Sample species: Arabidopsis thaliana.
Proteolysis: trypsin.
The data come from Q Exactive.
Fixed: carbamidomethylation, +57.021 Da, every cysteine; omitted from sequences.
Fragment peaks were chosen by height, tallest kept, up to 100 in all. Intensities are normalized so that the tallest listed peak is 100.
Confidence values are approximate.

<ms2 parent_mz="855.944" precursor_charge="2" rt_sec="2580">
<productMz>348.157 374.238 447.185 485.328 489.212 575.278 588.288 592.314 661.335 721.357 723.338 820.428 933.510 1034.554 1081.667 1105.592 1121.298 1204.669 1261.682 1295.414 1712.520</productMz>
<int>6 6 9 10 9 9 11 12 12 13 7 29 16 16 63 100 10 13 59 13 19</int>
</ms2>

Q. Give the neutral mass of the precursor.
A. 1709.873 Da = 2 × (m/z − 1.00728).

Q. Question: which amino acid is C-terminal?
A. Lysine, symbol K.

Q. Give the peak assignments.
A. y3 (374.238) | b6-H2O (489.212) | y4-NH3 (575.278) | b7-H2O (588.288) | y4 (592.314) | y5 (721.357) | y6 (820.428) | y7 (933.510) | y8 (1034.554) | y9 (1105.592) | y10 (1204.669) | y11 (1261.682)

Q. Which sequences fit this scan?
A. SGTGFGVATLVEW[+31.9898]VQK (confidence 90%)

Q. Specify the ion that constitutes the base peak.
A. The peak at m/z 1105.592 belongs to y9, i.e. the last 9 residues (ATLVEWVQK), charge 1+.

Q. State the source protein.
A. Leucine aminopeptidase 1 (LAP1, P30184), residues 501 to 516; the same sequence is also encoded elsewhere (other genes: 3).